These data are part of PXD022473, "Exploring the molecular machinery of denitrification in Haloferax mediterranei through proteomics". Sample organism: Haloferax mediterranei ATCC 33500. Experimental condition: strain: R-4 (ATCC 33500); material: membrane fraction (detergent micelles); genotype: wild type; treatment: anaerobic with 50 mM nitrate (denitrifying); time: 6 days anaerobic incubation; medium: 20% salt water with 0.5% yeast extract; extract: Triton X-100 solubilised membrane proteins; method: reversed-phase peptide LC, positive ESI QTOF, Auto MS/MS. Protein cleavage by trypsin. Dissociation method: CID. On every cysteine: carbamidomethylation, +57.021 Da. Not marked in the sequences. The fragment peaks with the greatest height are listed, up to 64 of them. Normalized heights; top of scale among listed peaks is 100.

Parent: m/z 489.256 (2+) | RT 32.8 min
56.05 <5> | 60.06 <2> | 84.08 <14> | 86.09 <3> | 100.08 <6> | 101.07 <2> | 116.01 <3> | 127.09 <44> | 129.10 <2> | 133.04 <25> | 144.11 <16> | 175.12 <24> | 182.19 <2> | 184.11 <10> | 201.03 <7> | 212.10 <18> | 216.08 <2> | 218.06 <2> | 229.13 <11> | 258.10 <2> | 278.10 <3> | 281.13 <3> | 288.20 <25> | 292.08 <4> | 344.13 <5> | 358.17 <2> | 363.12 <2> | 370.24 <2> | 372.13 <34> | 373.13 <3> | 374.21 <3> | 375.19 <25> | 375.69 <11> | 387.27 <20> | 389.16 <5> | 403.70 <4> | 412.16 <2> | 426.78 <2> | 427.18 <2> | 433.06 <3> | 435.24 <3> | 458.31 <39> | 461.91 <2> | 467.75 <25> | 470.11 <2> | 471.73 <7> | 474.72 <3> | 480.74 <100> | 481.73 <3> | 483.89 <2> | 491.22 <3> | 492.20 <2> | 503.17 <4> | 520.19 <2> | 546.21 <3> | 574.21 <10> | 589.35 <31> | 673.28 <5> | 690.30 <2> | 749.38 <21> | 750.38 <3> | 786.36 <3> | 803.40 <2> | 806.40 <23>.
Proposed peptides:
  (+43.01)-KGCMAVIR: 50%
  K(+43.01)GCMAVIR: 35%
Source protein: Copper-containing nitrite reductase (aniA, I3R6L2)
Organism: Haloferax mediterranei
Neutral mass: 976.497 Da
Ions assigned for the leading candidate: 84.08 = imm. K-NH3, 86.09 = imm. L/I, 133.04 = imm. C(cam), 144.11 = a1, 175.12 = y1, 212.10 = b2-NH3, 218.06 = int(GC), 229.13 = b2, 288.20 = y2, 363.12 = int(CMA), 370.24 = y3-NH3, 372.13 = b3-NH3, 375.19 = y6++, 387.27 = y3, 389.16 = b3, 403.70 = y7++, 458.31 = y4, 480.74 = p-NH3++, 503.17 = b4-NH3, 520.19 = b4, 574.21 = b5-NH3, 589.35 = y5, 673.28 = b6-NH3, 690.30 = b6, 749.38 = y6, 786.36 = b7-NH3, 803.40 = b7, 806.40 = y7